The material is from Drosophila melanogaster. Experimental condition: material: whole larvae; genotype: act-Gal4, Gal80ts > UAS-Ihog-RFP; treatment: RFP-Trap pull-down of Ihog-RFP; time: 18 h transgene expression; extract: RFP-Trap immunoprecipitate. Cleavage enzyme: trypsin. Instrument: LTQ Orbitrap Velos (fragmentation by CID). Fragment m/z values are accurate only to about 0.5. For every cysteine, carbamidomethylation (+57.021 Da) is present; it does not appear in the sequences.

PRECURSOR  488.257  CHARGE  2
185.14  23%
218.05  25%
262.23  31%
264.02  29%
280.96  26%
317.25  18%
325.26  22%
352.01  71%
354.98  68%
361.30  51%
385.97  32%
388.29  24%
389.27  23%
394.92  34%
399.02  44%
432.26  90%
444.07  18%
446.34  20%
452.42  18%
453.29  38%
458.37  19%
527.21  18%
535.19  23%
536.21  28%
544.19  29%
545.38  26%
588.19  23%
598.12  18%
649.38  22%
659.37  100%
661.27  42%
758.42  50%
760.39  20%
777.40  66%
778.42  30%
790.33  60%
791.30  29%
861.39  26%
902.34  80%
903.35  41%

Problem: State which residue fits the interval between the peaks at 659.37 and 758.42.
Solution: Peak-to-peak difference 99.05; matches valine (V), residue mass 99.07.

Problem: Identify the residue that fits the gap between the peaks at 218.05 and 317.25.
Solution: Difference 99.20, in line with valine (V) (residue mass 99.07).

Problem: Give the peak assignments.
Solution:
m/z 262.23: y2
m/z 361.30: y3
m/z 432.26: y4
m/z 545.38: y5
m/z 659.37: y6
m/z 758.42: y7
m/z 218.05: b2
m/z 317.25: b3
m/z 544.19: b5
m/z 527.21: b5-NH3

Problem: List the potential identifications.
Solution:
1. GCVNLAVSR (99%)

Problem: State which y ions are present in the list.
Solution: y2, y3, y4, y5, y6 and y7.